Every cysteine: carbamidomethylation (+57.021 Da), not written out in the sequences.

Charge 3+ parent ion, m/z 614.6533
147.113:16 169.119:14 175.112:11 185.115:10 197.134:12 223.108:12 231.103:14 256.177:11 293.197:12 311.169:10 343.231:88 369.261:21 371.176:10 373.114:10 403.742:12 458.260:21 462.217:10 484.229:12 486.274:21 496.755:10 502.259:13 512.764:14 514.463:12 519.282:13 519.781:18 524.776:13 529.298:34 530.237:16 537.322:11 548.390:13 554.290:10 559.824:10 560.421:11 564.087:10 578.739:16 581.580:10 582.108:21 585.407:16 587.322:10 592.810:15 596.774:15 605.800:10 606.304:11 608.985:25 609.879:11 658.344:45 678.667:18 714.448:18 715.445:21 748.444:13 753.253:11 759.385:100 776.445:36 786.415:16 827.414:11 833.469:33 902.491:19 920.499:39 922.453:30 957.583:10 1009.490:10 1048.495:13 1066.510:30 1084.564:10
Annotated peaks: 147.113 -> y1 | 256.177 -> b2 | 343.231 -> y3 | 369.261 -> b3 | 458.260 -> y4 | 529.298 -> y5 | 592.810 -> b10(2+) | 608.985 -> precursor-17(3+) | 658.344 -> y6 | 759.385 -> y7 | 776.445 -> b6 | 833.469 -> b7 | 902.491 -> b8-18 | 920.499 -> b8 | 922.453 -> y8 | 1009.490 -> y9 | 1048.495 -> y10-18 | 1066.510 -> y10
First choice: VRIPFYGSYTEADPVK (firm, 99%)
Modified residues: none | Formula: C86H128N20O25 | Precursor mass error: +1.2 ppm | Explained intensity: 50% | Bonds covered: 11 of 15 | Measured neutral mass: 1840.938 Da | Residues whose order the peaks leave open: V1-R2, P4-Y6, P14-V15

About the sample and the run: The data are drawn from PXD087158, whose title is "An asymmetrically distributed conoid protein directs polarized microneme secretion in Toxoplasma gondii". Sample: Toxoplasma gondii ME49. Biotinylated proteins enriched on streptavidin magnetic beads, separated by SDS-PAGE, in-gel reduced, alkylated and trypsin-digested; peptides analysed by LC-MS/MS on Orbitrap Astral and Orbitrap Eclipse. The sample: extract: streptavidin enrichment of biotinylated proteins, in-gel tryptic digest. The proteins were cleaved with trypsin.